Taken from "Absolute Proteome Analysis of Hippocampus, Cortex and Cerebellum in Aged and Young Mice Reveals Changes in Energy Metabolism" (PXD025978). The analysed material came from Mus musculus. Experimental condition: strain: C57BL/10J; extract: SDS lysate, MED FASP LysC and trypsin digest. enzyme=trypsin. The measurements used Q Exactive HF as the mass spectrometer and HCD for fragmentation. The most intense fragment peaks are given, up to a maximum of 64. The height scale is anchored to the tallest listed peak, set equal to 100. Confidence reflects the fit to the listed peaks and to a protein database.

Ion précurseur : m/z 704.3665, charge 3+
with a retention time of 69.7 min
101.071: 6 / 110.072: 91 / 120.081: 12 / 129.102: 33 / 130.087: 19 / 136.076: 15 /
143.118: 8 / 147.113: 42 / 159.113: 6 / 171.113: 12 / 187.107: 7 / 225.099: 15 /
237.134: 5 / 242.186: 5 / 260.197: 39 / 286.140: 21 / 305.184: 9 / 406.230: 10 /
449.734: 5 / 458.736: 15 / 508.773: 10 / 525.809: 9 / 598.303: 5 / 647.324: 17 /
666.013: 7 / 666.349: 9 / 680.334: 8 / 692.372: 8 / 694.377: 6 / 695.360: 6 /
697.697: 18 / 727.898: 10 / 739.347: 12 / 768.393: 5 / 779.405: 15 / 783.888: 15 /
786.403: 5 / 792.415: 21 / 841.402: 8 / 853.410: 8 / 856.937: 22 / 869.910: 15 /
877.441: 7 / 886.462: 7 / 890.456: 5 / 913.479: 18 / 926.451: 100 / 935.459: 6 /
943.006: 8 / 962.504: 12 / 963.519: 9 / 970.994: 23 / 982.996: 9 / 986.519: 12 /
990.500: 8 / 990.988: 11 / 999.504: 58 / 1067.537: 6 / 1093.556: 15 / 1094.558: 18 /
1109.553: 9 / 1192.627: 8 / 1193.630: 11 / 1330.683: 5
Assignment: LGDLEEAPERERLPMDLK - near certain
Elemental formula: C90H151N25O31S
Precursor error: +2.3 ppm
Bond coverage: 9 of 17
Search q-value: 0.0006
Neutral mass: 2110.078 Da
Order not fixed by the main ion series: P8-D16
Interpreted peaks:
101.071: 6 "unknown" / 110.072: 91 "unknown" / 120.081: 12 "unknown" / 129.102: 33 "y1-H2O" / 130.087: 19 "y1-NH3" / 136.076: 15 "unknown" /
143.118: 8 "a2" / 147.113: 42 "y1" / 159.113: 6 "unknown" / 171.113: 12 "b2" / 187.107: 7 "unknown" / 225.099: 15 "unknown" /
237.134: 5 "unknown" / 242.186: 5 "y2-H2O" / 260.197: 39 "y2" / 286.140: 21 "b3" / 305.184: 9 "unknown" / 406.230: 10 "unknown" /
449.734: 5 "unknown" / 458.736: 15 "unknown" / 508.773: 10 "unknown" / 525.809: 9 "unknown" / 598.303: 5 "unknown" / 647.324: 17 "unknown" /
666.013: 7 "unknown" / 666.349: 9 "unknown" / 680.334: 8 "unknown" / 692.372: 8 "y11 2+" / 694.377: 6 "unknown" / 695.360: 6 "unknown" /
697.697: 18 "unknown" / 727.898: 10 "y12 2+" / 739.347: 12 "unknown" / 768.393: 5 "unknown" / 779.405: 15 "unknown" / 783.888: 15 "unknown" /
786.403: 5 "unknown" / 792.415: 21 "y13 2+" / 841.402: 8 "unknown" / 853.410: 8 "unknown" / 856.937: 22 "y14 2+" / 869.910: 15 "unknown" /
877.441: 7 "unknown" / 886.462: 7 "unknown" / 890.456: 5 "unknown" / 913.479: 18 "y15 2+" / 926.451: 100 "b16 2+" / 935.459: 6 "unknown" /
943.006: 8 "unknown" / 962.504: 12 "unknown" / 963.519: 9 "unknown" / 970.994: 23 "y16 2+" / 982.996: 9 "b17 2+" / 986.519: 12 "unknown" /
990.500: 8 "y17-H2O 2+" / 990.988: 11 "y17-NH3 2+" / 999.504: 58 "y17 2+" / 1067.537: 6 "unknown" / 1093.556: 15 "unknown" / 1094.558: 18 "unknown" /
1109.553: 9 "unknown" / 1192.627: 8 "unknown" / 1193.630: 11 "unknown" / 1330.683: 5 "unknown"
Probable co-eluting peptide: HSVEVQVHVMSENILTGTK, charge 3, m/z 703.37; its peaks: b2 at 225.099 | y3 at 305.184 | y4 at 406.230 | b6 at 680.334 | b7 at 779.405 | y10 at 1093.556 | y11 at 1192.627